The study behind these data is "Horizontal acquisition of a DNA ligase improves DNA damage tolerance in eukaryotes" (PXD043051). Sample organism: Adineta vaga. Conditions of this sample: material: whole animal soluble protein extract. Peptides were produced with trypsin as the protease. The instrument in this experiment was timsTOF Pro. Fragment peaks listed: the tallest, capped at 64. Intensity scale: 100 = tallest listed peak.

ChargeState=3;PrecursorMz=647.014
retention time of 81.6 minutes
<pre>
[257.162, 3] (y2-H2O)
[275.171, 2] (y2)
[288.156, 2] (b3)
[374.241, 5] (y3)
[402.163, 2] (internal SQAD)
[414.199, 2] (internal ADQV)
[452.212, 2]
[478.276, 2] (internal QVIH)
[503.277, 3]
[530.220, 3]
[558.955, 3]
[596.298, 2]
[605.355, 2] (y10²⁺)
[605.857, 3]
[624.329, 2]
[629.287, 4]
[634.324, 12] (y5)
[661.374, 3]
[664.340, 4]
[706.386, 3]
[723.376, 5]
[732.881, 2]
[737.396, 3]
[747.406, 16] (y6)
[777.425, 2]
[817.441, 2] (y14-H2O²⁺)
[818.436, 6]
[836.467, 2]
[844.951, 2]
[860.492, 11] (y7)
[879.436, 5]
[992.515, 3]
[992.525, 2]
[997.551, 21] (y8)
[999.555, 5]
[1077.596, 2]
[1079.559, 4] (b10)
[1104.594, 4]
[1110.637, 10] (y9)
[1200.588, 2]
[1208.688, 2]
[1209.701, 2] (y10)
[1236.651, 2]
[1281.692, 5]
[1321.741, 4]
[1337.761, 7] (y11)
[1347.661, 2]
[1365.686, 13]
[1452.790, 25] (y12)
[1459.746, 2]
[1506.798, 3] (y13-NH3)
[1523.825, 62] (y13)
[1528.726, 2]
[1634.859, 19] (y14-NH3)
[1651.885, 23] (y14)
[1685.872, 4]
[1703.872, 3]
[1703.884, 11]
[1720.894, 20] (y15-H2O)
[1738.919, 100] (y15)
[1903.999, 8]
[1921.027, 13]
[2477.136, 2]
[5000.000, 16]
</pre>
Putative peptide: SLSQADQVIHILMEVQK 0.99
PTMs: none; Monoisotopic mass: 1938.0244 Da; Share of listed intensity explained: 68%; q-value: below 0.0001; Neutral mass: 1938.020 Da; Residues whose order the peaks leave open: S1-L2, M13-E14, Q16-K17